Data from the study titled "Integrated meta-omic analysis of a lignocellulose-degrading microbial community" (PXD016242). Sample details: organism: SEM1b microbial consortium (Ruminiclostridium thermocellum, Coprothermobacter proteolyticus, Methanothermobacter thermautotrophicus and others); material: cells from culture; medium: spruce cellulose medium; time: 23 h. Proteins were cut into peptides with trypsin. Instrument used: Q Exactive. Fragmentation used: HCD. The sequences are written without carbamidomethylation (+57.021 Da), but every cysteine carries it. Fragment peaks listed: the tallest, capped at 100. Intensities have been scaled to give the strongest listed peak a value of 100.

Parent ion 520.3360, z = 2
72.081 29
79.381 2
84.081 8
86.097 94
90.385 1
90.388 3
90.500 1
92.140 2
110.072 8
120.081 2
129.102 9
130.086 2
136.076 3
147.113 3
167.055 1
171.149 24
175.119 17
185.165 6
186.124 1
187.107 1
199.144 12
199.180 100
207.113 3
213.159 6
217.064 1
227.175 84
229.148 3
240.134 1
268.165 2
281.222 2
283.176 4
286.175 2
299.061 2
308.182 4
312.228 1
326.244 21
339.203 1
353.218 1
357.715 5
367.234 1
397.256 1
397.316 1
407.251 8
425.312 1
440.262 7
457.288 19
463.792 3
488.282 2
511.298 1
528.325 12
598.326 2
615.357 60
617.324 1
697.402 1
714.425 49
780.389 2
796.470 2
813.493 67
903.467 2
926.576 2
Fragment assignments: y1 +R = 175.119, y4 +PGK = 457.288, y5 +A = 528.325, y6 +S = 615.357, y6²⁺ = 308.182, y7 +V = 714.425, y7²⁺ = 357.715, y8 +V = 813.493, y8²⁺ = 407.251, y9 +I = 926.576, y9²⁺ = 463.792, b2 +LI = 227.175, b3 +V = 326.244, b4 +V = 425.312, y4-NH3 = 440.262, y5-NH3 = 511.298, y6-NH3 = 598.326, y7-NH3 = 697.402, y8-NH3 = 796.470, a2 = 199.180, a4 = 397.316, internal VV-CO = 171.149, internal IV-CO = 185.165, internal GK = 186.124, internal VS = 187.107, internal VV = 199.144, internal IV = 213.159, internal VVS-H2O = 268.165, internal PGK = 283.176, internal VVS = 286.175, internal IVV = 312.228, Imm-V = 72.081, Imm-K-NH3 = 84.081, Imm-L/I = 86.097
First choice: LIVVSAPGKR (very high, 99%)
Modified residues: none; Precursor error: +2.4 ppm; Intensity explained: 92%; Taxon: Acetivibrio thermocellus; Measured neutral mass: 1038.657 Da; Order not fixed by the main ion series: P7-K9